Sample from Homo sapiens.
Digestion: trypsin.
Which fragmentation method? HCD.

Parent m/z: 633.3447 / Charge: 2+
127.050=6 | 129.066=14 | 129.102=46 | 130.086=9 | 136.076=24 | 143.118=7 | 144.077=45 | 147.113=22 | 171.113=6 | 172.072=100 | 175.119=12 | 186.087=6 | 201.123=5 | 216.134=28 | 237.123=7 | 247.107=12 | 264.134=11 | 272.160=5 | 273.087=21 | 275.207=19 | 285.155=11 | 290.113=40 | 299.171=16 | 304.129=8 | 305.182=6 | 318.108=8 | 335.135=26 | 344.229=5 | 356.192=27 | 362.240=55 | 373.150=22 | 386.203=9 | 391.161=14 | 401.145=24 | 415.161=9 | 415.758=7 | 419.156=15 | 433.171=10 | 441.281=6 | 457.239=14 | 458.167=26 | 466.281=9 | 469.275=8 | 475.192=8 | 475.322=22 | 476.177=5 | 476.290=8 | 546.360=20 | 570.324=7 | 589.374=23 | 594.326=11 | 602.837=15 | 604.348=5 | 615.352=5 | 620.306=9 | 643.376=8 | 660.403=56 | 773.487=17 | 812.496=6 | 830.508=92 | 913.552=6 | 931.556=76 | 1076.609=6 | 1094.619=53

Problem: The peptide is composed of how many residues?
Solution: The peptide has 11 residues.

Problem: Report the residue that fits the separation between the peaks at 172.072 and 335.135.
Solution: They sit 163.063 apart, and that matches tyrosine (Y) (residue mass 163.063).

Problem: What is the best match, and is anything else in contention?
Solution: [Carbamyl]-QYTGINAISKK
Certainty: 99%
Competing matches: none in contention

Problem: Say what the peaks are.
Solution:
b1 172.07
y8 830.51
y9 931.56
y6 660.40
y3 362.24
y10 1094.62
y1-H2O 129.10
a1 144.08
int(SK) 216.13
int(GINA) 356.19
b2 335.14
immonium Y 136.08
y4 475.32
y1 147.11
y5 546.36
y2 275.21
y7 773.49
int(INA) 299.17
b3-NH3 419.16
int(GIN) 285.16
int(TGIN) 386.20
y1-NH3 130.09
y9++ 466.28
b4-H2O 475.19
y6-NH3 643.38
b2-NH3 318.11
int(GI-CO) 143.12
y8++ 415.76
int(NA) 186.09
y9-H2O 913.55
int(GI) 171.11
y8-H2O 812.50
y10-H2O 1076.61
b4-NH3 476.18
y3-H2O 344.23
int(TGI) 272.16
int(IS) 201.12

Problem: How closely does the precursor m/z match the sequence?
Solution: The computed m/z is 633.3461; the error is therefore -2.1 ppm.

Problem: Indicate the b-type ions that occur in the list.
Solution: b1 and b2.

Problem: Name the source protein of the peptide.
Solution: Actin-related protein 3 (ACTR3, P61158), residues 255 to 265.

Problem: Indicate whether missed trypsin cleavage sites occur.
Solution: 1 missed, following K10.